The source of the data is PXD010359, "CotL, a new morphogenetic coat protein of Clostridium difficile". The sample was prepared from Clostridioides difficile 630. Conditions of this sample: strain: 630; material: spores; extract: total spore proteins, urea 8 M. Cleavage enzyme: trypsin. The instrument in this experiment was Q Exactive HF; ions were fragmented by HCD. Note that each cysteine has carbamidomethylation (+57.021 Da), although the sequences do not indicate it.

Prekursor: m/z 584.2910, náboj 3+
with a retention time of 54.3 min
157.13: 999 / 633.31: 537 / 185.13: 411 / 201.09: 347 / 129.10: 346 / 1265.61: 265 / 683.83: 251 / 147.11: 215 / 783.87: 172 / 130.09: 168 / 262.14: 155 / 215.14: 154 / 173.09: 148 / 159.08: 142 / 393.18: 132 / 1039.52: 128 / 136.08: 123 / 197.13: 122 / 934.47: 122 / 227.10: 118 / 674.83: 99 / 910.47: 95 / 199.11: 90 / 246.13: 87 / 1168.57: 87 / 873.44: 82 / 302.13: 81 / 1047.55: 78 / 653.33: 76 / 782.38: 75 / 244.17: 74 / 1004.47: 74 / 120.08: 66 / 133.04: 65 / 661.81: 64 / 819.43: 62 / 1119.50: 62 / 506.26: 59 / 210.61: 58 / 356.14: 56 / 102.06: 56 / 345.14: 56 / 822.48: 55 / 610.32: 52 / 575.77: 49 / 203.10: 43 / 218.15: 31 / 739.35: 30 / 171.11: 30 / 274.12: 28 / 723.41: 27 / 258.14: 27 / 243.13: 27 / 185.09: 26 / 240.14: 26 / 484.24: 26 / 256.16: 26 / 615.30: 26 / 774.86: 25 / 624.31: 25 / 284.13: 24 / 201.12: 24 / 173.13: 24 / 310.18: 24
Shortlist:
1. ALAETPEEKEFLMDK, 99%
Modifications: none
Molecular formula: C77H123N17O27S
Bonds covered: 13 of 14
Source protein: Membrane protein (CD630_10850, Q18AT7)
Position in protein: 353-367
Protein's organism: Clostridioides difficile
Precursor neutral mass: 1749.851 Da
Matched peaks: 147.11 y1, 262.14 y2, 393.18 y3, 506.26 y4, 653.33 y5, 782.38 y6, 910.47 y7, 1039.52 y8, 1168.57 y9, 1265.61 y10, 633.31 y10^2, 683.83 y11^2, 783.87 y13^2, 185.13 b2, 256.16 b3, 129.10 y1-H2O, 130.09 y1-NH3, 575.77 y9-H2O^2, 624.31 y10-H2O^2, 674.83 y11-H2O^2, 739.35 y12-H2O^2, 774.86 y13-H2O^2, 157.13 a2, 171.11 int. TP-CO, 173.09 int. AE-CO, 199.11 int. TP, 201.09 int. AE, 227.10 int. PE, 240.14 int. EK-H2O, 258.14 int. EK, 284.13 int. AET-H2O, 302.13 int. AET, 356.14 int. PEE, 484.24 int. PEEK, 102.06 Imm-E, 120.08 Imm-F